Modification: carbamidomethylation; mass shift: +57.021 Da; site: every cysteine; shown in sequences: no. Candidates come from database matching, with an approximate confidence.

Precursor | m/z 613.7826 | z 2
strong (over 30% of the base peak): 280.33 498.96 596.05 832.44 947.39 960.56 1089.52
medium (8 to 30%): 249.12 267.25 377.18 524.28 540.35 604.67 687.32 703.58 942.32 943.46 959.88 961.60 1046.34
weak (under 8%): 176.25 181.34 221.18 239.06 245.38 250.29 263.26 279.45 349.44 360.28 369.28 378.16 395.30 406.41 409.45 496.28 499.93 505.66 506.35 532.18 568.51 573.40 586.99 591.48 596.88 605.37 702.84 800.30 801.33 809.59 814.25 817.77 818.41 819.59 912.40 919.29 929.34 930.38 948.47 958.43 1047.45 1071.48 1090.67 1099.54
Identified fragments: 181.34 = y1; 239.06 = a2; 249.12 = b2-H2O; 267.25 = b2; 280.33 = y2; 377.18 = b3-H2O; 409.45 = y3; 524.28 = b4; 540.35 = y4; 604.67 = parent-H2O++; 687.32 = b5; 703.58 = y5; 818.41 = b6; 819.59 = b6 iso1; 832.44 = y6; 929.34 = b7-H2O; 943.46 = y7-NH3; 947.39 = b7; 948.47 = b7 iso1; 960.56 = y7; 961.60 = y7 iso1; 1071.48 = y8-H2O; 1089.52 = y8; 1090.67 = y8 iso1
Peptide: HEQEYMEVR(+6), 99%
Theoretical neutral mass: 1225.5493 Da
Cleavages seen: 8 of 8
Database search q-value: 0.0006
Protein match: Transmembrane emp24 domain-containing protein 2 (Tmed2, Q9R0Q3)
Residues: 146-154
Precursor neutral mass: 1225.551 Da

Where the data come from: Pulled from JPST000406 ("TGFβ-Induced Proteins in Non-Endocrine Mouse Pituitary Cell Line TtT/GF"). Sample species: Mus musculus. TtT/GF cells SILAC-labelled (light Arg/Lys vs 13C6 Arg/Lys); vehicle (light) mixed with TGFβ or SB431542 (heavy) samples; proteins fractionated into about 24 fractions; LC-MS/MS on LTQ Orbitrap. The sample: strain: TtT/GF; material: cultured cells; silac mix: vehicle (light) and TGFβ (heavy); fraction: fraction 4. Proteins were proteolysed with trypsin. MS used: LTQ Orbitrap. Expect fragment mass errors of up to 0.5 m/z.